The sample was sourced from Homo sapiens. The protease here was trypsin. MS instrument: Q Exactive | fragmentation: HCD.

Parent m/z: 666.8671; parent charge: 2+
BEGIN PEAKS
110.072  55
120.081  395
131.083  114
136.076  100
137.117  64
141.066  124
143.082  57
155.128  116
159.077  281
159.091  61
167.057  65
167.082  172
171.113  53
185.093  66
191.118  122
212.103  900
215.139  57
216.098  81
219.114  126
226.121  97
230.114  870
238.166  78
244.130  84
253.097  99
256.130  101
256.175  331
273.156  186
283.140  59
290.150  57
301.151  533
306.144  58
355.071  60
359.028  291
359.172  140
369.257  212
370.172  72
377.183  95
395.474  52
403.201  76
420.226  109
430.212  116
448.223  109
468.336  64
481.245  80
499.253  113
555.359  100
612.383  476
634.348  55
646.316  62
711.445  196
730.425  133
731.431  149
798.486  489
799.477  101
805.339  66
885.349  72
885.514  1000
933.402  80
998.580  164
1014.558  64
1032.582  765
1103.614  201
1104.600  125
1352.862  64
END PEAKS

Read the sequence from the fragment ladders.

The precursor ion (m/z 666.8671, charge 2+) has a neutral mass of 1331.720 Da.

In the y series, reading runs from the C-terminus and begins at water plus a proton (19.018):
y1 155.128: +136.110 = K(+8.01)
y2 256.175: +101.047 = T
y3 369.257: +113.082 = L/I
y4 468.336: +99.079 = V
y5 555.359: +87.023 = S
y6 612.383: +57.024 = G
y7 711.445: +99.062 = V
y8 798.486: +87.041 = S
y9 885.514: +87.028 = S
y10 1032.582: +147.068 = F
y11 1103.614: +71.032 = A
What remains between the final y ion and the whole peptide (MH+)? 229.11 = a gap that fits Q + T (order open)

The b series is read from the N-terminus and starts from a proton (1.007):
b2 159.077: +158.070 = a gap that fits A + S, or G + T (order open)
b3 230.114: +71.037 = A
b4 301.151: +71.037 = A
b5 448.223: +147.072 = F

What the steps support is <158.070>AAFSSVGSVLTK(+8.01); they leave the rest open. Mass does not tell L from I, so L stands for either.

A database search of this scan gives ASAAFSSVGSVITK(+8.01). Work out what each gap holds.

158.070 = AS (calculated 158.069)
The whole peptide comes to 1331.718 Da, against 1331.720 measured.

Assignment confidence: 99%
Marked peaks:
immonium F 120.08
a(2)+ 131.08
y(1)-H2O+ 137.12
b(2)-H2O+ 141.07
int(AA) 143.08
y(1)+ 155.13
b(2)+ 159.08
int(AF-CO) 191.12
b(3)-H2O+ 212.10
int(IT) 215.14
int(AF) 219.11
int(SVG-H2O) 226.12
b(3)+ 230.11
y(2)-H2O+ 238.17
int(SVG) 244.13
y(2)+ 256.18
a(4)+ 273.16
b(4)-H2O+ 283.14
int(AAF) 290.15
b(4)+ 301.15
int(AFS) 306.14
y(3)+ 369.26
int(SAAF) 377.18
a(5)+ 420.23
b(5)-H2O+ 430.21
b(5)+ 448.22
y(4)+ 468.34
y(5)+ 555.36
y(6)+ 612.38
y(7)+ 711.45
y(8)+ 798.49
y(9)+ 885.51
y(10)-H2O+ 1014.56
y(10)+ 1032.58
y(11)+ 1103.61